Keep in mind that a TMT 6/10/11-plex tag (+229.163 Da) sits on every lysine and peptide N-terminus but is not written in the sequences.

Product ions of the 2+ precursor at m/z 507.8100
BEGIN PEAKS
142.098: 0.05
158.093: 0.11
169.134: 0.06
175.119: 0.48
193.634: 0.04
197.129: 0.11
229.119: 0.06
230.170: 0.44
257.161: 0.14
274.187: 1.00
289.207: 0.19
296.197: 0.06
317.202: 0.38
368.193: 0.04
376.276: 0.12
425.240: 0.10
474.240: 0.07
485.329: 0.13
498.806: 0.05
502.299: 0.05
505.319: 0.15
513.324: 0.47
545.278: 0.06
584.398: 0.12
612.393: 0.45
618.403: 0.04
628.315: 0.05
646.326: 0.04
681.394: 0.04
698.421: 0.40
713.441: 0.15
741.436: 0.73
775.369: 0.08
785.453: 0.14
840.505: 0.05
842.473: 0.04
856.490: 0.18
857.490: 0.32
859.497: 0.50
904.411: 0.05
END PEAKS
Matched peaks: {"175.119": "y1 +R", "274.187": "y2 +V", "502.299": "y4 +VE", "698.421": "y6 +PV", "317.202": "b1 +S", "513.324": "b3 +PV", "612.393": "b4 +V", "741.436": "b5 +E", "840.505": "b6 +V", "158.093": "y1-NH3", "257.161": "y2-NH3", "681.394": "y6-NH3", "289.207": "a1", "485.329": "a3", "584.398": "a4", "713.441": "a5", "498.806": "precursor-H2O++", "169.134": "internal PV-CO", "197.129": "internal PV", "229.119": "internal VE", "296.197": "internal PVV", "425.240": "internal PVVE", "230.170": "intact tag"}
Interpretation: SPVVEVR
Chance of being right: 0.99
Modified residues: only the fixed ones
Elemental formula: C42[13C]4H80N11[15N]O13
Mass error: -1.8 ppm
Matched intensity: 75%
Bond coverage: 5 of 6
Protein: Probable cytochrome P450 6a21 (Cyp6a21, Q9V774)
Position in protein: 169-175
Protein's organism: Drosophila melanogaster
Measured neutral mass: 1013.605 Da
Order not shown by the fragments: P2-V3
Apparently also in the isolation window: DEATEEIEK (3+, m/z 507.94): y1 376.276, b2 474.240, y2 505.319, b3 545.278, y3 618.403, b4 646.326, b5 775.369, b6 904.411

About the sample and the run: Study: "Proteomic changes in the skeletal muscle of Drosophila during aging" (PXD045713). The sample comes from Drosophila melanogaster. Sample conditions: run type: fraction series; strain: w1118; material: thorax (skeletal muscle), male; mixed conditions: age 1 week and 8 weeks; fraction: 13. The digesting enzyme was trypsin. Fragmentation was carried out by HCD, with Orbitrap Fusion as the instrument.